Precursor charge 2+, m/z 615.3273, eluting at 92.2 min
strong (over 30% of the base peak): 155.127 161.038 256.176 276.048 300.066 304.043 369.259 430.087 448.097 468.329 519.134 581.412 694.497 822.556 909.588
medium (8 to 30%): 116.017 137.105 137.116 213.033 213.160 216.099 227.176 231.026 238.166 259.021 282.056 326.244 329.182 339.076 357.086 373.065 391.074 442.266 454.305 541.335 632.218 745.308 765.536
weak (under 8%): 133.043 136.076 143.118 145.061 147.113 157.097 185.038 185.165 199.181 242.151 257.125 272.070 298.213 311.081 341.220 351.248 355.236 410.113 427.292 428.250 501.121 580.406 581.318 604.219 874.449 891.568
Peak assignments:
  155.127 y1 +K[Label:13C(6)15N(2)]
  256.176 y2 +T
  369.259 y3 +L
  468.329 y4 +V
  581.412 y5 +I
  694.497 y6 +I
  765.536 y7 +A
  822.556 y8 +G
  909.588 y9 +S
  137.116 y1-H2O
  238.166 y2-H2O
  351.248 y3-H2O
  133.043 a1
  216.099 int(SGA)
  242.151 int(GAI)
  298.213 int(AII)
  326.244 int(IIV)
  329.182 int(SGAI)
  355.236 int(GAII)
  427.292 int(IVLT)
Best hit: C[Carbamidomethyl]C[Carbamidomethyl]SGAIIVLTK[Label:13C(6)15N(2)]
Reliability: near certain, 99%
Also possible: nothing close
Mods: carbamidomethylation on C1, carbamidomethylation on C2 and a heavy SILAC label on K11
Formula: C45[13C]6H92N12[15N]2O16S2
Monoisotopic mass: 1228.6399 Da
Error: +0.1 ppm
Bond coverage: 9 of 10
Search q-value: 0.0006
Source protein: Pyruvate kinase PKM (PKM, P14618)
Protein's organism: Homo sapiens
Measured neutral mass: 1228.640 Da
Order taken from the database: none

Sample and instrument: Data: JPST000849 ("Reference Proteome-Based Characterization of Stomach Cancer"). Sample organism: Homo sapiens. The sample: strain: SNU-5; material: cells; health: stomach cancer; fraction: fraction 7. The peptides come from proteins digested with trypsin. Measured on Q Exactive (HCD).